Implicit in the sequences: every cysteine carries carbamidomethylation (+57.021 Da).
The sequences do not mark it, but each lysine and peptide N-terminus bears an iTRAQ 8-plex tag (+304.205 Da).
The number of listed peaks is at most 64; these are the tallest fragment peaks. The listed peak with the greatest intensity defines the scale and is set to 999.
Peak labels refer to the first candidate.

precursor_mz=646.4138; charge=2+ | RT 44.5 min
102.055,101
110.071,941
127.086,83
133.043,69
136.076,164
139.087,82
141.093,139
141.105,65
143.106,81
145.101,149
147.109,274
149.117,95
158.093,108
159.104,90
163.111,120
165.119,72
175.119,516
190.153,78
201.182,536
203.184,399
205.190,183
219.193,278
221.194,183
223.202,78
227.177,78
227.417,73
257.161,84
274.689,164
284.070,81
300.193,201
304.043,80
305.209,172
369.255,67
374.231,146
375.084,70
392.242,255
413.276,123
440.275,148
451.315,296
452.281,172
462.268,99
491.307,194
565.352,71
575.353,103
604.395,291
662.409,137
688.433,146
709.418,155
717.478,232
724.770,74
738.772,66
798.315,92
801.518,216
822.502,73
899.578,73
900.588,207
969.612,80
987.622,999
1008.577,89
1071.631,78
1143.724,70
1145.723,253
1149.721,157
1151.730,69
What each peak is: y1-NH3 = 158.093, y1 = 175.119, y2-NH3 = 257.161, b1 = 392.242, y4 = 462.268, b2 = 491.307, y5 = 575.353, b3 = 604.395, y6 = 688.433, b4 = 717.478, y7 = 801.518, b6-H2O = 899.578, y8 = 900.588
Peptide call: SVILISTVR
Confidence: 99%
PTMs: only the fixed ones | Precursor error: -3.7 ppm | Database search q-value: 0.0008 | Precursor neutral mass: 1290.813 Da | Order taken from the database: S6-V8

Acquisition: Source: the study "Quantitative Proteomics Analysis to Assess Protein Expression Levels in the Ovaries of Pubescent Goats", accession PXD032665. The sample originates from Capra hircus. Conditions of this sample: strain: Anhui white goat; material: ovary; itraq mix: prepubertal and pubertal ovaries. enzyme=trypsin. MS instrument: Q Exactive HF.